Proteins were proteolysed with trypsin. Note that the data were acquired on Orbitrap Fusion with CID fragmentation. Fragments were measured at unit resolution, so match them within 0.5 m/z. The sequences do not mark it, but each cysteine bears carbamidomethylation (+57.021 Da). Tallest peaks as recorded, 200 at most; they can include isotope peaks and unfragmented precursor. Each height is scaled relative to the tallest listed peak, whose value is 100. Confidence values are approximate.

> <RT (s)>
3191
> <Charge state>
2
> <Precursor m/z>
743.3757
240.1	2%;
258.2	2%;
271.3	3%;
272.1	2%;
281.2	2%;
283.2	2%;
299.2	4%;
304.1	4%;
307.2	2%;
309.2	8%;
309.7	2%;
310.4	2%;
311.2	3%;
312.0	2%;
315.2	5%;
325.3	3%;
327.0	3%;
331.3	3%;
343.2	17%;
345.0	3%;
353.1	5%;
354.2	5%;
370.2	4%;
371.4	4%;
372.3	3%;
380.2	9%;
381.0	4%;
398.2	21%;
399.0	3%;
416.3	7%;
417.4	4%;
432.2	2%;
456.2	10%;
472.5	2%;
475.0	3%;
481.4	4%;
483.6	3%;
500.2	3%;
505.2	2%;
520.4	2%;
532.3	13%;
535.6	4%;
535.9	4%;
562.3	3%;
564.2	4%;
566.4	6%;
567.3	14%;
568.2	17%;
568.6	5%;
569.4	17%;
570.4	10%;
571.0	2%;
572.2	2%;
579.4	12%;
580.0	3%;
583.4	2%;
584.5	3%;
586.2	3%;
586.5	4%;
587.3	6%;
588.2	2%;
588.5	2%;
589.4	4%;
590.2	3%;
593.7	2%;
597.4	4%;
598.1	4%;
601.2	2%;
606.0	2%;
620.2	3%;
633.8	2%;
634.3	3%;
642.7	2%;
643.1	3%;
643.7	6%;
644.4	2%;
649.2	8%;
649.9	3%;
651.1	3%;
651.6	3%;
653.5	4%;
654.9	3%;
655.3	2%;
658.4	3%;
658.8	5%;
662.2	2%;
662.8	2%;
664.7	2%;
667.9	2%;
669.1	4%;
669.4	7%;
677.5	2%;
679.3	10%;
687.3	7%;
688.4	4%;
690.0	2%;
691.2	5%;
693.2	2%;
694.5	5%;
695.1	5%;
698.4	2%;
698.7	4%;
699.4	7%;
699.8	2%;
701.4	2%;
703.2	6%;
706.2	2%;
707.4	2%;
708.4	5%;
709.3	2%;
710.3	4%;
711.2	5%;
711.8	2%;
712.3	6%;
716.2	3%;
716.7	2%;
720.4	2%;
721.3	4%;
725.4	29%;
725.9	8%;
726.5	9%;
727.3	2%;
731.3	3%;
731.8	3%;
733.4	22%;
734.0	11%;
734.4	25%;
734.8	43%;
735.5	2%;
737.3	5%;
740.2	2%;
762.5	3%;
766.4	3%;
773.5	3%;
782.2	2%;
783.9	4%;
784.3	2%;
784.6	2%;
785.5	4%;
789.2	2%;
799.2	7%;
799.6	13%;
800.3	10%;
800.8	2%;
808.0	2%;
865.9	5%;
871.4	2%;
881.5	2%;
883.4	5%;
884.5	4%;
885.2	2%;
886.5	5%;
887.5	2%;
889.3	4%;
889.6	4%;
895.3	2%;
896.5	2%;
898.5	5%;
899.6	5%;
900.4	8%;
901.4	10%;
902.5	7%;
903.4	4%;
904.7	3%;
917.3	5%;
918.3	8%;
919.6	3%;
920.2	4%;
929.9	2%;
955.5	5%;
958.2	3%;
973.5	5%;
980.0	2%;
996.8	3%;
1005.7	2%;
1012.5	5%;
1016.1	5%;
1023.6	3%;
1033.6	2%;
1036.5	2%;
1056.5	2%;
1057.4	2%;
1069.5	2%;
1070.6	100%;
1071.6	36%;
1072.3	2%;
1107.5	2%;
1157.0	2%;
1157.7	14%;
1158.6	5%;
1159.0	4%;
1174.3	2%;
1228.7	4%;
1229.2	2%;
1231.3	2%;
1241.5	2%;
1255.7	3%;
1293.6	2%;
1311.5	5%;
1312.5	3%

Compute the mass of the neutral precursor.
Using (m/z − 1.00728) × 2, the mass is 1484.737 Da.

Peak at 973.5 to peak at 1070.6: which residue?
The separation is 97.1, consistent with proline (P) at residue mass 97.1.

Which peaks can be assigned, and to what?
y(4)	532.3
y(7)	799.6
y(9)	973.5
y(10)	1070.6
y(11)	1157.7
y(11)^2	579.4
y(12)	1228.7
b(5)	416.3
b(12)	1069.5
b(5)-H2O	398.2
b(8)-H2O	669.4
parent-H2O^2	734.8
y(10)+i	1071.6
y(11)+i	1158.6

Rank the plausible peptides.
VASASPSSPAVDLER [confident, 99%]

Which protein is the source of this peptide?
RGS domain-containing protein (AB1Y20_021472, A0AB34JM56), residues 2 to 16.

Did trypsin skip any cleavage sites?
There are none.

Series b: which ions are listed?
b5 and b12.

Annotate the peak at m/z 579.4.
m/z 579.4 is labelled y(11)^2, which refers to the last 11 residues (SPSSPAVDLER), charge 2+.